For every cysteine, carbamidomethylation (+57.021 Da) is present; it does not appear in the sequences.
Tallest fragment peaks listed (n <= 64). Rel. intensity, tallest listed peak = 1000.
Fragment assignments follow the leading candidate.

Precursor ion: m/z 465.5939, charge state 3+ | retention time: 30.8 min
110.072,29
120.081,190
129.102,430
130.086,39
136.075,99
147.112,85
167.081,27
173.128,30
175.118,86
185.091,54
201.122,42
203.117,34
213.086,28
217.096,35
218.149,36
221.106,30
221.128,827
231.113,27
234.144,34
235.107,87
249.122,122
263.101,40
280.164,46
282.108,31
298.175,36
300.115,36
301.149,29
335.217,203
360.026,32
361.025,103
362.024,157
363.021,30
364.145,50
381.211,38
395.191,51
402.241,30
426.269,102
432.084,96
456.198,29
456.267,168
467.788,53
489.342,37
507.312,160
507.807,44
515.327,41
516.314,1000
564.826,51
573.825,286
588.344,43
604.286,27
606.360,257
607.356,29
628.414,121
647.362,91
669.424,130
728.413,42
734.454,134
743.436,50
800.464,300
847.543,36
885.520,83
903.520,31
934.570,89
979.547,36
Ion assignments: 120.081 immonium F, 129.102 y1-H2O, 130.086 y1-NH3, 136.075 immonium Y, 147.112 y1, 167.081 int(PS-H2O), 185.091 int(PS), 201.122 y2-NH3, 213.086 int(DP), 218.149 y2, 221.128 a2, 231.113 b2-H2O, 235.107 int(YA), 249.122 b2, 263.101 int(FD), 280.164 int(PSL-H2O), 282.108 int(DPS-H2O), 298.175 int(PSL), 300.115 int(DPS), 364.145 b3, 381.211 y3, 426.269 int(PSLK), 467.788 y8++, 507.312 y9-H2O++, 516.314 y9++, 564.826 y10-H2O++, 573.825 y10++, 606.360 y5, 647.362 y11++, 734.454 y6, 847.543 y7, 934.570 y8
Top candidate: TFDPSLKPKYAK (0.99)
Elemental formula: C66H103N15O18; Monoisotopic mass: 1393.7606 Da; Error: -0.5 ppm; Share of listed intensity explained: 68%; Protein's organism: Homo sapiens; Precursor neutral mass: 1393.760 Da

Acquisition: The sample under study is from Homo sapiens. Protein cleavage by trypsin. Fragmented by HCD.